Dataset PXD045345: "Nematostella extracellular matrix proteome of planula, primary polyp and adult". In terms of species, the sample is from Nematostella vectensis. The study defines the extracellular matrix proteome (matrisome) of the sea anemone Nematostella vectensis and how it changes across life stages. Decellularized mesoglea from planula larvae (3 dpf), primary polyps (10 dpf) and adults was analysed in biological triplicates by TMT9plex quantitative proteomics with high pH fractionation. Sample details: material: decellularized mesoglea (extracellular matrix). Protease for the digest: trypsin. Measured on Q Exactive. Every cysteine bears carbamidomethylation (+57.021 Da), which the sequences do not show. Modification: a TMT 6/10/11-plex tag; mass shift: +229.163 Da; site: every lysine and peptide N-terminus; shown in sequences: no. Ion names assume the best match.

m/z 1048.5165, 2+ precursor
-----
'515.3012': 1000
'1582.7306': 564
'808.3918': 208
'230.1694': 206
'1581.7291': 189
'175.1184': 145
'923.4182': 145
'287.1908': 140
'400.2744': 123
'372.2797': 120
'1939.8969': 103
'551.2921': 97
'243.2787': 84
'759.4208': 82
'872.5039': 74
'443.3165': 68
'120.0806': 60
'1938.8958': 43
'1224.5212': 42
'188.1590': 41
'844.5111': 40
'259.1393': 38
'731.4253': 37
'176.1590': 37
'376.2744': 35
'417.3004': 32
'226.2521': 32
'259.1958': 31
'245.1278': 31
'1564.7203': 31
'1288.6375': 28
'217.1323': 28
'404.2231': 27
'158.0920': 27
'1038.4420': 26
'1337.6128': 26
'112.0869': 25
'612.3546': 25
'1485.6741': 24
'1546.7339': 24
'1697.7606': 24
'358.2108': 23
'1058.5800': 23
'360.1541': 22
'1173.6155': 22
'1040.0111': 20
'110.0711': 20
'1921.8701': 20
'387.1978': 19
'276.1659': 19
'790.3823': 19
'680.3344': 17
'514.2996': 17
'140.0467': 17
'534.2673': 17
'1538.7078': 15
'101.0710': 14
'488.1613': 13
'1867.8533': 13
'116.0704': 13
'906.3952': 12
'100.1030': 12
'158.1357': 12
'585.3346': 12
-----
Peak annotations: 175.1184 is y1, 276.1659 is y2, 404.2231 is y4, 551.2921 is y5, 680.3344 is y6, 808.3918 is y7, 923.4182 is y8, 1038.4420 is y9, 1224.5212 is y10, 1337.6128 is y11, 1581.7291 is y13, 287.1908 is b1, 400.2744 is b2, 515.3012 is b3, 612.3546 is b4, 759.4208 is b5, 872.5039 is b6, 1058.5800 is b7, 1173.6155 is b8, 1288.6375 is b9, 158.0920 is y1-NH3, 259.1393 is y2-NH3, 387.1978 is y4-NH3, 534.2673 is y5-NH3, 790.3823 is y7-H2O, 906.3952 is y8-NH3, 259.1958 is a1, 372.2797 is a2, 731.4253 is a5, 844.5111 is a6, 1040.0111 is precursor-NH3²⁺, 217.1323 is int(PF-CO), 245.1278 is int(PF), 358.2108 is int(PFL), 360.1541 is int(DPF), 488.1613 is int(DDQE), 101.0710 is immonium Q, 112.0869 is immonium R-NH3, 120.0806 is immonium F, 230.1694 is whole tag
Proposed peptide: GLDPFLWDDQEFGATR (confidence 99%)
Mods: only the fixed ones | Intensity explained: 72% | Cleavages seen: 14 of 15 | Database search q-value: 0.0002 | Protein's organism: Nematostella vectensis | Observed mass: 2095.018 Da | Residues the ladder does not order: G13-A14